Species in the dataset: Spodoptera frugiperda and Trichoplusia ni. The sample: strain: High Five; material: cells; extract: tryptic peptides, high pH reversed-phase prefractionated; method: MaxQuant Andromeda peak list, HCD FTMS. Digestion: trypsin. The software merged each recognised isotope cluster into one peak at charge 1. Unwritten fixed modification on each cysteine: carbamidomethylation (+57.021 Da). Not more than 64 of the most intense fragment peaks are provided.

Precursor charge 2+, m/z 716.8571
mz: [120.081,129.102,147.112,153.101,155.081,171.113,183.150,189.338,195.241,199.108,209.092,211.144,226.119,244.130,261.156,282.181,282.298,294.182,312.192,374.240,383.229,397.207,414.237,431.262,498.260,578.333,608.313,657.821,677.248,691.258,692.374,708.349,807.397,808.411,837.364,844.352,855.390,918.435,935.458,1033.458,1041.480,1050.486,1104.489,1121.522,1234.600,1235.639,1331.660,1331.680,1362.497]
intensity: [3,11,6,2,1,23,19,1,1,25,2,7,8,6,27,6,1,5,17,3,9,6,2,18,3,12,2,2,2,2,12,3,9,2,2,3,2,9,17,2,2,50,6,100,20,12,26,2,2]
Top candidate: TPIADQN(+0.98)NFGINK - 95%
PTMs: deamidation on N7; Monoisotopic mass: 1431.6994 Da; Precursor error: +0.2 ppm; Bond coverage: 12 of 12; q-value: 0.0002; Species: Trichoplusia ni; Precursor neutral mass: 1431.700 Da; Order not fixed by the main ion series: none
Fragment ions:
120.081 → immonium F
129.102 → y1-18
147.112 → y1
171.113 → a2
183.150 → int. PI-28
199.108 → b2
211.144 → int. PI
244.130 → y2-17
261.156 → y2
282.181 → int. PIA
294.182 → b3-18
312.192 → b3
374.240 → y3
383.229 → b4
397.207 → int. PIAD
414.237 → y4-17
431.262 → y4
498.260 → b5
578.333 → y5
657.821 → y12-17^2
692.374 → y6
708.349 → parent-17^2
807.397 → y7
855.390 → b8
918.435 → y8-17
935.458 → y8
1033.458 → y9-17
1050.486 → y9
1104.489 → y10-17
1121.522 → y10
1234.600 → y11
1331.660 → y12